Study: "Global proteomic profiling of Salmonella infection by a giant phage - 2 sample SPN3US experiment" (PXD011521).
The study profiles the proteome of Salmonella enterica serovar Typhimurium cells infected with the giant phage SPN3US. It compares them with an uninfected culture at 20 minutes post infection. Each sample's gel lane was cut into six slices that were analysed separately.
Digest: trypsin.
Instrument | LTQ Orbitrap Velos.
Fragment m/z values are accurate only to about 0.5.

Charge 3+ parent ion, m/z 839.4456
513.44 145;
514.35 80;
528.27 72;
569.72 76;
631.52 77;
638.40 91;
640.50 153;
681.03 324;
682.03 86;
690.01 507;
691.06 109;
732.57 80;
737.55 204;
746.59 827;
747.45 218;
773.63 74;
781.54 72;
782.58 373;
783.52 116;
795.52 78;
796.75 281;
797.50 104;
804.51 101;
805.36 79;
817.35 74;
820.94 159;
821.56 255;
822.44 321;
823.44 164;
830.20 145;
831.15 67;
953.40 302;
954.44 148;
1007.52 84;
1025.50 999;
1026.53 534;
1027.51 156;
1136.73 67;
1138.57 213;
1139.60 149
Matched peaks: 513.44: y9++ | 569.72: y10++ | 638.40: b6+ | 640.50: b12++ | 681.03: b13-H2O++ | 690.01: b13++ | 737.55: b14-H2O++ or b7+ | 746.59: b14++ | 773.63: y14-H2O++ | 782.58: y14++ | 796.75: y22+++ | 953.40: b9+ | 954.44: b9+ iso1 | 1007.52: y9-H2O+ | 1025.50: y9+ | 1026.53: y9+ iso1 | 1138.57: y10+ | 1139.60: y10+ iso1
Best match: KHESGVVTDPQTVLPTTTLHEVK, 0.90
Modifications: none
Chemical formula: C110H182N30O37
Precursor mass error: -5.3 ppm
Share of listed intensity explained: 67%
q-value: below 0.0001
Residues the ladder does not order: H2-V6, V7-D9, P10-T12, P15-K23